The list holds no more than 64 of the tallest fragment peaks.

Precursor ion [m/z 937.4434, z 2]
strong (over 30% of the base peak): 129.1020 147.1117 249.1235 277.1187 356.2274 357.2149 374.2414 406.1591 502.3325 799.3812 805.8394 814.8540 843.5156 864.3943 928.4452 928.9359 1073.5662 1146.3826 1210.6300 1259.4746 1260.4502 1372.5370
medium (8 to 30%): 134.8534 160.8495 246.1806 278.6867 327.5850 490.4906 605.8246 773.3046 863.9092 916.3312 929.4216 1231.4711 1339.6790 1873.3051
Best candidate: FEEEEHDDDIIKQVK, 0.99
PTMs: none; Elemental formula: C81H124N20O31; Calculated mass: 1872.8741 Da; Share of listed intensity explained: 85%; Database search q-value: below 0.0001; From protein: Polyribonucleotide nucleotidyltransferase (pnp, A0ABM5LWP3); Measured neutral mass: 1872.872 Da; Residues the ladder does not order: none
Annotated peaks:
y1 147.1117
y2 246.1806
y3 374.2414
y4 502.3325
y7 843.5156
y9 1073.5662
y10 1210.6300
y10^2+ 605.8246
y11 1339.6790
y13^2+ 799.3812
y14^2+ 863.9092
b2 277.1187
b3 406.1591
b7 916.3312
b9 1146.3826
b10 1259.4746
b11 1372.5370
b13^2+ 814.8540
b14^2+ 864.3943
y1-18 129.1020
y3-18 356.2274
y3-17 357.2149
b13-18^2+ 805.8394
a2 249.1235
a10 1231.4711
precursor-18^2+ 928.4452
precursor-17^2+ 928.9359

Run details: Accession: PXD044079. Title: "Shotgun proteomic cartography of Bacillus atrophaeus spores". Material from Bacillus atrophaeus ATCC 9372 was analysed. Sample details: strain: ATCC 9372; material: spores; extract: SDS-PAGE single band, trypsin digest. Proteins were cut into peptides with trypsin. The spectra were recorded on Q Exactive HF.